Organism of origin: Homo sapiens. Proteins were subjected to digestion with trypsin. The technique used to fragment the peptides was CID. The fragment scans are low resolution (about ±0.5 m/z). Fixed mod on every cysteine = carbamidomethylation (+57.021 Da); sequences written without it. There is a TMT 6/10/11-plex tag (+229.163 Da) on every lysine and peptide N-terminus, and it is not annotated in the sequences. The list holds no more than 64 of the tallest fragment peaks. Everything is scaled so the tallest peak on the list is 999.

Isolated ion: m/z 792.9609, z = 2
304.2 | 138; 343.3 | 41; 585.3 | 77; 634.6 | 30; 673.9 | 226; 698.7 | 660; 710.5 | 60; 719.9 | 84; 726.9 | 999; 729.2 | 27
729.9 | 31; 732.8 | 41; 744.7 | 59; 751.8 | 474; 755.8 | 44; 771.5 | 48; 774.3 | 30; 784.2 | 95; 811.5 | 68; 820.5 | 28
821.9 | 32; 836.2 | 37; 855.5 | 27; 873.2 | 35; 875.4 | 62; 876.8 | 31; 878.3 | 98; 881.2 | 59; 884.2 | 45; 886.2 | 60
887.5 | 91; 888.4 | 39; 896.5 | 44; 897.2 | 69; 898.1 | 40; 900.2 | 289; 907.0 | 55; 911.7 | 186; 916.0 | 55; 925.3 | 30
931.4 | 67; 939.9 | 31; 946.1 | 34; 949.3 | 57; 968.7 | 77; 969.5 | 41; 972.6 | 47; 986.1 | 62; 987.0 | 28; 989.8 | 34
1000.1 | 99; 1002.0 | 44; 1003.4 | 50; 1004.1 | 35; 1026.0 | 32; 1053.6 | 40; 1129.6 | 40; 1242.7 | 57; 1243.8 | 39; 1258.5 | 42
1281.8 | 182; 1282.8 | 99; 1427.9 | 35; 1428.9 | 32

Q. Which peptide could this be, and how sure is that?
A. LLELLNQLDER
Conf.: high, 99%

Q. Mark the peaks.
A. 304.2 [y2]; 774.3 [y6]; 887.5 [y7]; 1129.6 [y9]; 1242.7 [y10]; 343.3 [b1]; 585.3 [b3]; 698.7 [b4]; 811.5 [b5]; 1053.6 [b7]; 1281.8 [b9]; 784.2 [parent-18(2+)]; 888.4 [y7 iso1]; 1243.8 [y10 iso1]; 1282.8 [b9 iso1]